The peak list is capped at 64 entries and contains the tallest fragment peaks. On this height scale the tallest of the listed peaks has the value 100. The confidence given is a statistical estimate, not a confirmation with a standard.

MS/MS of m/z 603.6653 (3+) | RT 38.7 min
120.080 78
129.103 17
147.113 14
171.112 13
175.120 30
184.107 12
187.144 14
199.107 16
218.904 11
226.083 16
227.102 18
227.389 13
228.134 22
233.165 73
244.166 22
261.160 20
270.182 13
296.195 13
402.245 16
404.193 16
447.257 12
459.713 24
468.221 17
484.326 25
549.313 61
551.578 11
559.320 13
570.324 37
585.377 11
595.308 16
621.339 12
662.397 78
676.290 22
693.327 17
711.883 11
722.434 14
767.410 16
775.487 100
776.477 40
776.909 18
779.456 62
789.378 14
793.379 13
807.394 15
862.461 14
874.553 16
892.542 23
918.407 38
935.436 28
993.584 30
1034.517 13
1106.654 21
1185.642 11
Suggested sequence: QHLQADNQVILFLNR
Probability correct: 99%
Molecular formula: C80H129N25O23
Calculated monoisotopic mass: 1807.9693 Da
Explained intensity: 44%
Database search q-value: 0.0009
Fragment ions:
y1+ 175.12
y3+ 402.25
y4+ 549.31
y5+ 662.40
y6+ 775.49
y7+ 874.55
b6+ 693.33
b7++ 404.19
b8+ 935.44
b8++ 468.22
b9+ 1034.52
b7-H2O+ 789.38
b8-NH3+ 918.41
b8-NH3++ 459.71
int. QV 228.13
immonium F 120.08
Probable second peptide in the scan: IFEDNSLTIGHTPLVR, charge 3, m/z 604.66; its peaks: b2+ 261.16, y4+ 484.33, y5+ 585.38, y6+ 722.43, y7+ 779.46, y8+ 892.54, y9+ 993.58

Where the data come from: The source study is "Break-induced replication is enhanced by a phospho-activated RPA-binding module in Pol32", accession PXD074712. Organisms in this study: Escherichia coli and Saccharomyces cerevisiae. Experimental condition: material: recombinant Trx-Pol32 RBM (aa 248-264) fusion protein expressed in E. coli; treatment: in vitro kinase reaction with TAP-tagged Cdc7. Digestion enzyme: trypsin. How were the spectra acquired? On Orbitrap Exploris 480, using HCD.